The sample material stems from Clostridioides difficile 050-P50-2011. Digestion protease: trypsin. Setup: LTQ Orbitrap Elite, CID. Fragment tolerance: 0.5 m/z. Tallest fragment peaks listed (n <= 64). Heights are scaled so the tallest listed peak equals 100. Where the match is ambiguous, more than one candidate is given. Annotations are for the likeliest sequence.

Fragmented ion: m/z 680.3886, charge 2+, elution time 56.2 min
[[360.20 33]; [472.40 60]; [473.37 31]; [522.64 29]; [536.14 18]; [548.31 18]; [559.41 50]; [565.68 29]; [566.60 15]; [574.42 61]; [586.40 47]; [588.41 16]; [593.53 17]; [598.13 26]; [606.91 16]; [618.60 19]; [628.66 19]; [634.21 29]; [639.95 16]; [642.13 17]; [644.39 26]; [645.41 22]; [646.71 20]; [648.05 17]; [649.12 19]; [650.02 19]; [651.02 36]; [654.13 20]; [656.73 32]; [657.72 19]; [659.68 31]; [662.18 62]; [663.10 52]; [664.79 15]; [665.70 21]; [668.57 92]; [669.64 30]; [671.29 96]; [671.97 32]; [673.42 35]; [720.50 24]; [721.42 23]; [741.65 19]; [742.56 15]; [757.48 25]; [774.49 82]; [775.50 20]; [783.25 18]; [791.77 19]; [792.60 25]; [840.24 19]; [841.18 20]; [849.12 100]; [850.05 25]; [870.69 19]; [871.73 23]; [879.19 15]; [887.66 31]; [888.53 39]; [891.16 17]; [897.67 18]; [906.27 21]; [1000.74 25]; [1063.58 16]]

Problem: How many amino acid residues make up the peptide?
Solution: It has 12 residues.

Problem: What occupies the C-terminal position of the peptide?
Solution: Arginine, written R.

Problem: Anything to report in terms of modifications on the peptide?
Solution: Yes, it carries oxidation on M3.

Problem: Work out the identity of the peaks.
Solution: 472.40 [y4], 559.41 [y5 +S], 673.42 [y6 +N], 774.49 [y7 +T], 887.66 [y8 +L], 1000.74 [y9 +L], 574.42 [y10^2 +M[Oxidation]], 360.20 [b3 +VIM[Oxidation]], 586.40 [b5 +LL], 888.53 [b8 +TNS], 757.48 [y7-NH3], 671.29 [p-H2O^2], 775.50 [y7 isotope]

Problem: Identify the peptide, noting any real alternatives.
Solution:
  VIM[Oxidation]LLTNSPSIR - high

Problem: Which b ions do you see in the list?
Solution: b3, b5 and b8.

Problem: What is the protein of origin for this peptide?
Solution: Lysine--tRNA ligase (lysS, A0AAX3H0Q5), residues 477 to 488.

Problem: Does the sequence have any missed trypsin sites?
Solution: Zero.